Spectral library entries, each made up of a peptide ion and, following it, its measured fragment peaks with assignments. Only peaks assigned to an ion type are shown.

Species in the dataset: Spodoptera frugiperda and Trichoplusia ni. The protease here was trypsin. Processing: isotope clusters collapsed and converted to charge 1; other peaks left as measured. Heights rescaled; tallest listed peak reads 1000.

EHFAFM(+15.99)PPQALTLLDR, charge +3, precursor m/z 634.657
110.072 / 136 "imm. H"
120.081 / 408 "imm. F"
158.092 / 63 "y1-NH3"
167.118 / 55 "int. PP-CO"
175.119 / 670 "y1"
187.144 / 85 "int. LT-CO"
195.113 / 189 "int. PP"
198.124 / 49 "int. PQ-CO"
199.181 / 105 "int. LL-CO"
215.139 / 82 "int. LT"
219.113 / 64 "int. FA"
226.119 / 213 "int. PQ"
227.175 / 59 "int. LL"
249.098 / 321 "b2-H2O"
267.109 / 417 "b2"
273.120 / 74 "y2-NH3"
285.135 / 62 "int. HF"
290.146 / 73 "y2"
297.156 / 92 "int. PQA"
323.171 / 375 "int. PPQ"
366.182 / 65 "int. FAF"
386.205 / 81 "y3-NH3"
394.210 / 143 "int. PPQA"
396.167 / 190 "b3-H2O"
403.230 / 188 "y3"
414.178 / 337 "b3"
467.203 / 314 "b4-H2O"
485.215 / 363 "b4"
513.217 / 50 "int. FAFM(+15.99)"
516.314 / 240 "y4"
604.289 / 213 "a5"
614.272 / 250 "b5-H2O"
617.362 / 638 "y5"
632.282 / 712 "b5"
715.320 / 290 "b6-CH4SO"
730.446 / 527 "y6"
751.322 / 71 "a6"
761.308 / 241 "b6-H2O"
779.318 / 1000 "b6"
801.483 / 808 "y7"
912.515 / 386 "y8-NH3"
929.541 / 332 "y8"
1009.571 / 129 "y9-NH3"
1026.596 / 853 "y9"
1105.634 / 44 "y10-H2O"
1123.648 / 999 "y10"
1172.523 / 79 "b10"
1571.857 / 73 "y14-CH4SO"
Conf.: 99%

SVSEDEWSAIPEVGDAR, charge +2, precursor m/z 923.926
229.116 / 34 "int. EV"
245.076 / 52 "int. ED"
246.151 / 231 "y2"
332.108 / 80 "int. SED"
418.204 / 66 "y4"
431.155 / 27 "int. DEW"
461.150 / 38 "int. SEDE"
500.195 / 42 "b5-H2O"
517.274 / 55 "y5"
518.204 / 27 "b5"
743.367 / 1000 "y7"
815.313 / 25 "b7-H2O"
856.455 / 182 "y8"
927.492 / 166 "y9"
973.384 / 30 "b9-H2O"
1014.521 / 364 "y10"
1200.598 / 179 "y11"
1329.636 / 29 "y12"
Conf.: 99%

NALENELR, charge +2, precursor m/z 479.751
157.134 / 196 "int. AL-CO"
158.092 / 1000 "a2"
169.061 / 47 "b2-NH3"
175.119 / 622 "y1"
185.129 / 74 "int. AL"
186.087 / 430 "b2"
215.139 / 105 "int. LE-CO"
226.082 / 47 "int. EN-H2O"
243.133 / 121 "int. LE"
244.093 / 86 "int. EN"
282.144 / 80 "b3-NH3"
288.203 / 388 "y2"
299.170 / 153 "b3"
357.176 / 63 "int. LEN"
417.245 / 64 "y3"
514.262 / 61 "y4-NH3"
531.289 / 392 "y4"
642.317 / 196 "y5-H2O"
660.331 / 742 "y5"
773.414 / 709 "y6"
844.447 / 102 "y7"
Conf.: 99%

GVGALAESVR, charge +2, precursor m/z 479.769
112.087 / 48 "imm. R-NH3"
129.066 / 50 "int. GA"
129.102 / 1000 "a2"
157.097 / 295 "b2"
157.133 / 74 "int. AL-CO"
158.092 / 116 "y1-NH3"
175.119 / 615 "y1"
185.128 / 60 "int. AL"
214.119 / 265 "b3"
242.150 / 62 "int. GAL"
257.161 / 137 "y2-NH3"
285.157 / 54 "b4"
361.219 / 153 "y3"
490.262 / 179 "y4"
561.299 / 475 "y5"
674.384 / 373 "y6"
745.422 / 61 "y7"
802.442 / 675 "y8"
Conf.: 99%

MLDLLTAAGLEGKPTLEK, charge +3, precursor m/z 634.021
129.102 / 234 "y1-H2O"
130.086 / 103 "y1-NH3"
143.118 / 80 "int. GL-CO"
145.097 / 88 "int. TA-CO"
147.113 / 167 "y1"
171.113 / 50 "int. GL"
173.092 / 113 "int. TA"
186.124 / 60 "int. GK"
187.144 / 56 "int. LT-CO"
197.128 / 96 "int. LT-H2O"
199.108 / 32 "int. PT"
199.181 / 73 "int. LL-CO"
201.123 / 214 "int. LD-CO"
215.139 / 89 "int. LT"
217.137 / 1000 "a2"
227.175 / 63 "int. LL"
229.118 / 306 "int. LD"
242.150 / 40 "int. AGL"
243.133 / 34 "int. LE"
244.129 / 40 "int. TAA"
245.132 / 193 "b2"
258.145 / 66 "y2-H2O"
276.155 / 77 "y2"
301.152 / 33 "int. TAAG"
313.190 / 32 "int. AAGL"
315.167 / 36 "int. EGK"
342.202 / 211 "int. LDL"
360.158 / 413 "b3"
371.191 / 31 "int. AGLE"
389.241 / 38 "y3"
441.234 / 89 "int. PTLE"
443.251 / 41 "int. DLLT"
445.248 / 38 "a4"
473.242 / 33 "b4"
569.330 / 58 "y5-H2O"
587.341 / 463 "y5"
772.457 / 224 "y7"
883.490 / 66 "y8-H2O"
901.500 / 197 "y8"
1014.584 / 84 "y9"
1071.604 / 345 "y10"
1142.642 / 349 "y11"
1213.678 / 241 "y12"
1314.728 / 259 "y13"
1427.818 / 51 "y14"
Conf.: 99%